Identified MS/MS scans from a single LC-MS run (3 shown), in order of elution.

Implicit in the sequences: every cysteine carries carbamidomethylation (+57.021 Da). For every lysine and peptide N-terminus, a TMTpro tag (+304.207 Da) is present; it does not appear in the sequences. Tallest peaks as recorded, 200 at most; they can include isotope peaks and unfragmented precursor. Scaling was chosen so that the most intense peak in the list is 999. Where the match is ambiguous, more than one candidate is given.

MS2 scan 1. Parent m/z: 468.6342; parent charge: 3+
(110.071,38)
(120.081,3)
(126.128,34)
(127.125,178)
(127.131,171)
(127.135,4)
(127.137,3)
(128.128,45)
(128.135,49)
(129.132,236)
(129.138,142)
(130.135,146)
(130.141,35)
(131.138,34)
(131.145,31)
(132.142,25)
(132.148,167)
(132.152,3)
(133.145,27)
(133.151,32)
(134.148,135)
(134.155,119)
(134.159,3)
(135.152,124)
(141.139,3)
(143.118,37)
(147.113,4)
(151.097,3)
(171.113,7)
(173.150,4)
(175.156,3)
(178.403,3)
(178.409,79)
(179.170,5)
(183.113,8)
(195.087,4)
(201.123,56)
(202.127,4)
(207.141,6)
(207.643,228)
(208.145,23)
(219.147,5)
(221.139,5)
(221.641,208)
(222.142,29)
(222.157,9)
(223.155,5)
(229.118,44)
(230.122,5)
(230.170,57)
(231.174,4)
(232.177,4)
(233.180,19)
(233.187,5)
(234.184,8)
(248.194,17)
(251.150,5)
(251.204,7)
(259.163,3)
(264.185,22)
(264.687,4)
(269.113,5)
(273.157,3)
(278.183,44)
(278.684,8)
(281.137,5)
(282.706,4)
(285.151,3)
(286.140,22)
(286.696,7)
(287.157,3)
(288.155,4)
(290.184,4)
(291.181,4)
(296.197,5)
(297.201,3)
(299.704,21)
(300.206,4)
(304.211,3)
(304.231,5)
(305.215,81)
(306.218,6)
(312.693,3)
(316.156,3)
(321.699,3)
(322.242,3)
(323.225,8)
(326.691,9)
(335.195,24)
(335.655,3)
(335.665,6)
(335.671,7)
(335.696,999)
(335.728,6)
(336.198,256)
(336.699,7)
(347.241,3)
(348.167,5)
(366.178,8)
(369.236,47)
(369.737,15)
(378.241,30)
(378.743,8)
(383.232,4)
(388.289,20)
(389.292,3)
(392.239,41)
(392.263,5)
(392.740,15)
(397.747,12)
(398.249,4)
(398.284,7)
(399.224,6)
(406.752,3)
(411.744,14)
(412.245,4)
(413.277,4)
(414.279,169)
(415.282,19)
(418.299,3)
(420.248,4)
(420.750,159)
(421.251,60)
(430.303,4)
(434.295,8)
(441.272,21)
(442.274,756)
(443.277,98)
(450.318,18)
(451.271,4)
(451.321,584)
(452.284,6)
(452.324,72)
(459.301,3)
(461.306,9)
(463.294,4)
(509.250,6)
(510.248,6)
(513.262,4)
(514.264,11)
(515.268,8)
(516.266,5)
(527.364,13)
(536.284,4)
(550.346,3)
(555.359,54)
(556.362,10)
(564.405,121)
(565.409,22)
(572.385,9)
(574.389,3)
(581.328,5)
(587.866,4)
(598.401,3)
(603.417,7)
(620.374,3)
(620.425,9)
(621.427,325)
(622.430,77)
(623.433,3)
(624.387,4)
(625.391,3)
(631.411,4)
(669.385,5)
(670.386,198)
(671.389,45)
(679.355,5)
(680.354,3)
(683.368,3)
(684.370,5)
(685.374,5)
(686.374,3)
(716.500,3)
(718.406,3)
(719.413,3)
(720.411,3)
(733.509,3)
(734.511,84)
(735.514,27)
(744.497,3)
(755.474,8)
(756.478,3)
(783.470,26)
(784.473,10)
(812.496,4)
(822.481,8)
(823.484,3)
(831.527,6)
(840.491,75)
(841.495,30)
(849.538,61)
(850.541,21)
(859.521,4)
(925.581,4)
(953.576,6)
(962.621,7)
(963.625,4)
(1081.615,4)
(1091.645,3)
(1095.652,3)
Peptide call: HIDLGIK - 0.95
Modifications: only the fixed ones
Calculated mass: 1402.8793 Da
Precursor mass error: +1.0 ppm
Bond coverage: 6 of 6
Neutral mass: 1402.881 Da
Specificity: one end was not made by the enzyme
Fragment ions:
| m/z | ion |
|---|---|
| 110.071 | imm(H) |
| 126.128 | tag reporter |
| 127.125 | tag reporter |
| 127.131 | tag reporter |
| 127.135 | tag reporter |
| 127.137 | tag reporter |
| 128.128 | tag reporter |
| 128.135 | tag reporter |
| 129.132 | tag reporter |
| 129.138 | tag reporter |
| 130.135 | tag reporter |
| 130.141 | tag reporter |
| 131.138 | tag reporter |
| 131.145 | tag reporter |
| 132.142 | tag reporter |
| 132.148 | tag reporter |
| 132.152 | tag reporter |
| 133.145 | tag reporter |
| 133.151 | tag reporter |
| 134.148 | tag reporter |
| 134.155 | tag reporter |
| 134.159 | tag reporter |
| 135.152 | tag reporter |
| 143.118 | int. LG-28 |
| 171.113 | int. LG |
| 201.123 | int. ID-28 |
| 202.127 | int. ID-28 isotope |
| 221.641 | b1^2+ |
| 222.142 | b1^2+ isotope |
| 229.118 | int. ID |
| 230.122 | int. ID isotope |
| 278.183 | b2^2+ |
| 278.684 | b2^2+ isotope |
| 282.706 | y2^2+ |
| 286.140 | int. DLG |
| 305.215 | cleaved tag |
| 306.218 | cleaved tag isotope |
| 326.691 | b3-18^2+ |
| 335.696 | b3^2+ |
| 336.198 | b3^2+ isotope |
| 336.699 | b3^2+ 2nd isotope |
| 383.232 | b4-18^2+ |
| 392.239 | b4^2+ |
| 392.740 | b4^2+ isotope |
| 399.224 | int. IDLG |
| 411.744 | b5-18^2+ |
| 412.245 | b5-18^2+ isotope |
| 414.279 | a1 |
| 415.282 | a1 isotope |
| 420.750 | b5^2+ |
| 421.251 | b5^2+ isotope |
| 434.295 | y1-17 |
| 442.274 | b1 |
| 443.277 | b1 isotope |
| 451.321 | y1 |
| 452.324 | y1 isotope |
| 527.364 | a2 |
| 555.359 | b2 |
| 556.362 | b2 isotope |
| 564.405 | y2 |
| 565.409 | y2 isotope |
| 603.417 | y3-18 |
| 621.427 | y3 |
| 622.430 | y3 isotope |
| 623.433 | y3 2nd isotope |
| 670.386 | b3 |
| 671.389 | b3 isotope |
| 716.500 | y4-18 |
| 734.511 | y4 |
| 735.514 | y4 isotope |
| 755.474 | a4 |
| 756.478 | a4 isotope |
| 783.470 | b4 |
| 784.473 | b4 isotope |
| 812.496 | a5 |
| 822.481 | b5-18 |
| 823.484 | b5-18 isotope |
| 831.527 | y5-18 |
| 840.491 | b5 |
| 841.495 | b5 isotope |
| 849.538 | y5 |
| 850.541 | y5 isotope |
| 925.581 | a6 |
| 953.576 | b6 |
| 962.621 | y6 |
| 963.625 | y6 isotope |

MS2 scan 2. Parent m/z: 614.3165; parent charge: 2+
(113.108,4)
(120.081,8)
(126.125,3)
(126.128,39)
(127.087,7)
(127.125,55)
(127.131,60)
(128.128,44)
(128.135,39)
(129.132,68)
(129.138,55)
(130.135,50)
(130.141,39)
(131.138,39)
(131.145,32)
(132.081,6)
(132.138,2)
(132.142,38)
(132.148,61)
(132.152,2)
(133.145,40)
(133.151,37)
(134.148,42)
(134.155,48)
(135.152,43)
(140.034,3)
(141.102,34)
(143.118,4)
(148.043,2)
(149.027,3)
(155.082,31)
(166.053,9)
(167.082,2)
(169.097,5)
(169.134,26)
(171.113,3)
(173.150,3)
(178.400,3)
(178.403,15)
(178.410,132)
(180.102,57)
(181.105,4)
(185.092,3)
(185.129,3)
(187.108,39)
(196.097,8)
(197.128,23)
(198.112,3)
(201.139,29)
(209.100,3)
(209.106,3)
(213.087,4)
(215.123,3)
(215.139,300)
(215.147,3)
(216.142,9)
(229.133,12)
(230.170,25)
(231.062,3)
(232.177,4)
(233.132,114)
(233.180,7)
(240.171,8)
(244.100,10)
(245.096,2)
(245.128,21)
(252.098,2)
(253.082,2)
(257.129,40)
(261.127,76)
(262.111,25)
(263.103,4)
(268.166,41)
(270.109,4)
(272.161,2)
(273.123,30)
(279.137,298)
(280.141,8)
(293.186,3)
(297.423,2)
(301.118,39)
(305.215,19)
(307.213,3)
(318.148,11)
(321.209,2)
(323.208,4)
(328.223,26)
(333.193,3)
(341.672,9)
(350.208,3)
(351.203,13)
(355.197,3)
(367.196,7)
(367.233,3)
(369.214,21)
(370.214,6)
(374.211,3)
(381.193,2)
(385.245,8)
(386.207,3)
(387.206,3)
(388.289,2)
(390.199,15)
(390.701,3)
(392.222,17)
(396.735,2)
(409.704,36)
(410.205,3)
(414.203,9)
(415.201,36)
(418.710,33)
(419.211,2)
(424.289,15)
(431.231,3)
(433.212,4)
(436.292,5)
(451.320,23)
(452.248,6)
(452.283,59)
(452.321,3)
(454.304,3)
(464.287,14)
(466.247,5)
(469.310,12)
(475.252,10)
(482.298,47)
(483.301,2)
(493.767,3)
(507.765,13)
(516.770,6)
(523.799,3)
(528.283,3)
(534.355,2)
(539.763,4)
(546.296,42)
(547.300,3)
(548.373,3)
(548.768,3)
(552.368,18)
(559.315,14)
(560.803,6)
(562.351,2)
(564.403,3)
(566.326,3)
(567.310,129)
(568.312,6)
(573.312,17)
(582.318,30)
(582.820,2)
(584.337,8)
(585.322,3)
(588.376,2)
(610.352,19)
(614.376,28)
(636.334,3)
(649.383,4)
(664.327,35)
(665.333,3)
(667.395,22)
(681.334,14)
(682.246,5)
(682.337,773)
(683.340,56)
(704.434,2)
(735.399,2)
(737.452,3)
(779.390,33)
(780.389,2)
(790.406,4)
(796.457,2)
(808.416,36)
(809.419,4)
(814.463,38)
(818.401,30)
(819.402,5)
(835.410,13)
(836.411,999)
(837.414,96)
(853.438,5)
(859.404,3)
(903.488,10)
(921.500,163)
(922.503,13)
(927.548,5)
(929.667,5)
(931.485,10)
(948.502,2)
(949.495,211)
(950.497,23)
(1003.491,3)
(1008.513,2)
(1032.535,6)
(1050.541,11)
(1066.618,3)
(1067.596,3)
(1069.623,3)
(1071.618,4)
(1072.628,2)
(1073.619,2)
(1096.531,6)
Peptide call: FDDPGLM(ox)L - 0.99
Modifications: oxidation on M7
Calculated mass: 1226.6178 Da
Precursor mass error: +0.6 ppm
Bond coverage: 7 of 7
Neutral mass: 1226.618 Da
Specificity: one end was not made by the enzyme
Fragment ions:
| m/z | ion |
|---|---|
| 120.081 | imm(F) |
| 126.125 | tag reporter |
| 126.128 | tag reporter |
| 127.087 | int. PG-28 |
| 127.125 | tag reporter |
| 127.131 | tag reporter |
| 128.128 | tag reporter |
| 128.135 | tag reporter |
| 129.132 | tag reporter |
| 129.138 | tag reporter |
| 130.135 | tag reporter |
| 130.141 | tag reporter |
| 131.138 | tag reporter |
| 131.145 | tag reporter |
| 132.138 | tag reporter |
| 132.142 | tag reporter |
| 132.148 | tag reporter |
| 132.152 | tag reporter |
| 133.145 | tag reporter |
| 133.151 | tag reporter |
| 134.148 | tag reporter |
| 134.155 | tag reporter |
| 135.152 | tag reporter |
| 143.118 | int. GL-28 |
| 155.082 | int. PG |
| 171.113 | int. GL |
| 185.092 | int. DP-28 |
| 213.087 | int. DP |
| 215.139 | y2-64 |
| 216.142 | y2-64 isotope |
| 231.062 | int. DD |
| 261.127 | y2-18 |
| 268.166 | int. PGL |
| 270.109 | int. DPG |
| 279.137 | y2 |
| 280.141 | y2 isotope |
| 305.215 | cleaved tag |
| 318.148 | int. GLM(ox) |
| 328.223 | y3-64 |
| 374.211 | y3-18 |
| 385.245 | y4-64 |
| 392.222 | y3 |
| 415.201 | int. PGLM(ox) |
| 424.289 | a1 |
| 431.231 | y4-18 |
| 452.283 | b1 |
| 482.298 | y5-64 |
| 483.301 | y5-64 isotope |
| 546.296 | y5 |
| 547.300 | y5 isotope |
| 567.310 | b2 |
| 568.312 | b2 isotope |
| 582.318 | p-64^2+ |
| 582.820 | p-64^2+ isotope |
| 664.327 | b3-18 |
| 665.333 | b3-18 isotope |
| 682.337 | b3 |
| 683.340 | b3 isotope |
| 779.390 | b4 |
| 780.389 | b4 isotope |
| 808.416 | a5 |
| 809.419 | a5 isotope |
| 818.401 | b5-18 |
| 819.402 | b5-18 isotope |
| 836.411 | b5 |
| 837.414 | b5 isotope |
| 921.500 | a6 |
| 922.503 | a6 isotope |
| 931.485 | b6-18 |
| 949.495 | b6 |
| 950.497 | b6 isotope |
| 1032.535 | b7-64 |
| 1096.531 | b7 |

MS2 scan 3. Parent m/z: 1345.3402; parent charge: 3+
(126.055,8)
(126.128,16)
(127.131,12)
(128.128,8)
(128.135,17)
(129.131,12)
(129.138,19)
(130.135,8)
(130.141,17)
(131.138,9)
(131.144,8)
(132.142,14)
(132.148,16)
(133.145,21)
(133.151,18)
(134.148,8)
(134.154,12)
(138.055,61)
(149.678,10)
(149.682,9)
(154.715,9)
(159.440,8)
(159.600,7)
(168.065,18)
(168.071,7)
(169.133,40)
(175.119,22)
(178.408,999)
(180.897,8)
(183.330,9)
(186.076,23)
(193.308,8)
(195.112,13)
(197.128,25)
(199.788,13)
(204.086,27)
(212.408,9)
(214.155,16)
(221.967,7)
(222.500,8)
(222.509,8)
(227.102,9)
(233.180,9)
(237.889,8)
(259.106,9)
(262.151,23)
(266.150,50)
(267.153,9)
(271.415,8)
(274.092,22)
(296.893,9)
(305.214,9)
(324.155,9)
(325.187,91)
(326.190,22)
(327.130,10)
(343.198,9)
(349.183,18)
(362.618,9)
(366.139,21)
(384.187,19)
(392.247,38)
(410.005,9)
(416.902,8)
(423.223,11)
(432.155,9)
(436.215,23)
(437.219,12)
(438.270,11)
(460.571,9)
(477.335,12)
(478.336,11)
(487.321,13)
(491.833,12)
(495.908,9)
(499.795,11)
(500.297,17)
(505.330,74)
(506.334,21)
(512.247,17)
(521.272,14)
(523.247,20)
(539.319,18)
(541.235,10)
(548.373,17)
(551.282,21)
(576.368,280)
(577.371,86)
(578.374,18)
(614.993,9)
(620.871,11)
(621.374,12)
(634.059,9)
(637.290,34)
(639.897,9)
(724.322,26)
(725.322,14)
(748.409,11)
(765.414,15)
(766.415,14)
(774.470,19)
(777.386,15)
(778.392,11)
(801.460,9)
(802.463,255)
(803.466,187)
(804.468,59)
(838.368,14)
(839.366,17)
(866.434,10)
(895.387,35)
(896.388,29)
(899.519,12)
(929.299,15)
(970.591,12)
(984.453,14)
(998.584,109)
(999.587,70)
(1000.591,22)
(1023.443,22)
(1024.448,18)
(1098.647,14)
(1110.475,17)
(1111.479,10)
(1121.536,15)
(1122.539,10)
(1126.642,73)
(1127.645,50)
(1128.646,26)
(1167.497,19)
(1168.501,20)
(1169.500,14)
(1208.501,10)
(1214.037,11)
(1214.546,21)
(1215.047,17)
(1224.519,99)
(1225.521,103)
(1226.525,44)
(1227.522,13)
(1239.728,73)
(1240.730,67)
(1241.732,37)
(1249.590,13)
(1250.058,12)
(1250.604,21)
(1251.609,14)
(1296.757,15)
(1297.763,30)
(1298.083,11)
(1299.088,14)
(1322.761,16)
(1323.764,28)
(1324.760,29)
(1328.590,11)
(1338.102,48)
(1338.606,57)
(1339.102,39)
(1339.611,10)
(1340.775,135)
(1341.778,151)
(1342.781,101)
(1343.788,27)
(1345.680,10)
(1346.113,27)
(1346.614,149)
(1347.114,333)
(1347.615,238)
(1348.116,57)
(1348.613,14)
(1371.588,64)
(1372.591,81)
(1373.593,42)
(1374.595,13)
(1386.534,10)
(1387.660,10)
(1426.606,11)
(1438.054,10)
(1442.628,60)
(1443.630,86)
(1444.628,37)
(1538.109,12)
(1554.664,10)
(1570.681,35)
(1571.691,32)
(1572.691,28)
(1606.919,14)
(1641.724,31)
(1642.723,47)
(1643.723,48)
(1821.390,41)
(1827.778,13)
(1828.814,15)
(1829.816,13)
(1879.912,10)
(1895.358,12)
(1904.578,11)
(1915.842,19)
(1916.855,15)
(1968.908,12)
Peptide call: SLAPEPVQITPPAPSAQQSWAQAFGGSQGNSNSSSSR picked at isotope +3 - 0.95
Modifications: only the fixed ones
Calculated mass: 4029.9741 Da
Bond coverage: 26 of 36
Neutral mass: 4032.999 Da (M+3 peak)
Fragment ions:
| m/z | ion |
|---|---|
| 126.128 | tag reporter |
| 127.131 | tag reporter |
| 128.128 | tag reporter |
| 128.135 | tag reporter |
| 129.131 | tag reporter |
| 129.138 | tag reporter |
| 130.135 | tag reporter |
| 130.141 | tag reporter |
| 131.138 | tag reporter |
| 131.144 | tag reporter |
| 132.142 | tag reporter |
| 132.148 | tag reporter |
| 133.145 | tag reporter |
| 133.151 | tag reporter |
| 134.148 | tag reporter |
| 134.154 | tag reporter |
| 175.119 | y1 |
| 259.106 | int. GNS |
| 262.151 | y2 |
| 266.150 | int. PPA |
| 267.153 | int. PPA isotope |
| 305.214 | cleaved tag |
| 324.155 | int. PEP |
| 325.187 | int. PVQ |
| 326.190 | int. PVQ isotope |
| 343.198 | int. QIT |
| 349.183 | y3 |
| 384.187 | int. PSAQ |
| 392.247 | b1 |
| 423.223 | int. PEPV |
| 436.215 | y4 |
| 437.219 | y4 isotope |
| 438.270 | int. PVQI |
| 477.335 | a2 |
| 487.321 | b2-18 |
| 505.330 | b2 |
| 506.334 | b2 isotope |
| 512.247 | int. PSAQQ |
| 521.272 | int. PPAPSA |
| 523.247 | y5 |
| 539.319 | int. PVQIT |
| 548.373 | a3 |
| 551.282 | int. PEPVQ |
| 576.368 | b3 |
| 577.371 | b3 isotope |
| 578.374 | b3 2nd isotope |
| 637.290 | y6 |
| 724.322 | y7 |
| 725.322 | y7 isotope |
| 774.470 | a5 |
| 802.463 | b5 |
| 803.466 | b5 isotope |
| 804.468 | b5 2nd isotope |
| 838.368 | y8 |
| 839.366 | y8 isotope |
| 895.387 | y9 |
| 896.388 | y9 isotope |
| 899.519 | b6 |
| 970.591 | a7 |
| 998.584 | b7 |
| 999.587 | b7 isotope |
| 1000.591 | b7 2nd isotope |
| 1023.443 | y10 |
| 1024.448 | y10 isotope |
| 1098.647 | a8 |
| 1110.475 | y11 |
| 1111.479 | y11 isotope |
| 1126.642 | b8 |
| 1127.645 | b8 isotope |
| 1128.646 | b8 2nd isotope |
| 1167.497 | y12 |
| 1168.501 | y12 isotope |
| 1169.500 | y12 2nd isotope |
| 1224.519 | y13 |
| 1225.521 | y13 isotope |
| 1226.525 | y13 2nd isotope |
| 1227.522 | y13 3rd isotope |
| 1239.728 | b9 |
| 1240.730 | b9 isotope |
| 1241.732 | b9 2nd isotope |
| 1322.761 | b10-18 |
| 1323.764 | b10-18 isotope |
| 1324.760 | b10-18 2nd isotope |
| 1340.775 | b10 |
| 1341.778 | b10 isotope |
| 1342.781 | b10 2nd isotope |
| 1343.788 | b10 3rd isotope |
| 1371.588 | y14 |
| 1372.591 | y14 isotope |
| 1373.593 | y14 2nd isotope |
| 1374.595 | y14 3rd isotope |
| 1442.628 | y15 |
| 1443.630 | y15 isotope |
| 1444.628 | y15 2nd isotope |
| 1570.681 | y16 |
| 1571.691 | y16 isotope |
| 1572.691 | y16 2nd isotope |
| 1641.724 | y17 |
| 1642.723 | y17 isotope |
| 1643.723 | y17 2nd isotope |

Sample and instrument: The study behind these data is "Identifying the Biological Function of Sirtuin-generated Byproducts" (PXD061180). The sample is from Homo sapiens. The sample: strain: HCT116; material: cell lysate; extract: soluble fraction after 48-58 °C heat gradient; multiplexed treatments: water control, O-acetyl-ADP-ribose, ADP-ribose, nicotinamide, NAD, AMP (1 mM each). The protein sample was treated with trypsin for digestion. For these measurements the instrument was Orbitrap Fusion Lumos and fragmentation was done by HCD.